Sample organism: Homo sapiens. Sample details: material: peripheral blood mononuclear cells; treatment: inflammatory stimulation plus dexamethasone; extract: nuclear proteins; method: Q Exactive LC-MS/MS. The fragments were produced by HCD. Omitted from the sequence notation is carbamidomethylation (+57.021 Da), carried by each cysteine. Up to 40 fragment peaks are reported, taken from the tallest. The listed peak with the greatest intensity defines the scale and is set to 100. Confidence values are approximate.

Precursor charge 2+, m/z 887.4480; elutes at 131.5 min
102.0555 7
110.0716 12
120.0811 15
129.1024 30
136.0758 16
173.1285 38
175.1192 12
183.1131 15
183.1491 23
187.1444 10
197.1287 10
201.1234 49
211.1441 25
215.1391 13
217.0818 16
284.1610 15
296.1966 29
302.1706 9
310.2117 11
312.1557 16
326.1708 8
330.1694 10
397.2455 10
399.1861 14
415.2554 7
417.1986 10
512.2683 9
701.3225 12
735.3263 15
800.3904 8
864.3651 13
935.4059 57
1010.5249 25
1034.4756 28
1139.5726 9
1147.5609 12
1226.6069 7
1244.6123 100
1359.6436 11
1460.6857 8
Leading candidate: LSLTDPLVAERAGTDES
Confidence: 0.99
PTMs: none | Calculated monoisotopic mass: 1772.8792 Da | Mass error: +1.3 ppm | Matched intensity: 76% | Protein: Platelet glycoprotein Ib beta chain (GP1BB, P13224) | Protein positions: 190-206 | Organism: Homo sapiens | Observed mass: 1772.881 Da | Residues whose order the peaks leave open: L1-S2, R11-S17
Annotated peaks: 102.0555 is E immonium; 173.1285 is a(2); 183.1131 is b(2)-H2O; 183.1491 is int(PL-CO); 187.1444 is int(LT-CO); 197.1287 is int(LT-H2O); 201.1234 is b(2); 211.1441 is int(PL); 215.1391 is int(LT); 217.0818 is y(2)-H2O; 284.1610 is int(SLT-H2O); 296.1966 is b(3)-H2O; 302.1706 is int(SLT); 310.2117 is int(PLV); 326.1708 is int(DPL); 397.2455 is b(4)-H2O; 415.2554 is b(4); 417.1986 is int(SLTD); 512.2683 is b(5)-H2O; 735.3263 is y(7); 864.3651 is y(8); 935.4059 is y(9); 1034.4756 is y(10); 1147.5609 is y(11); 1226.6069 is y(12)-H2O; 1244.6123 is y(12); 1359.6436 is y(13); 1460.6857 is y(14)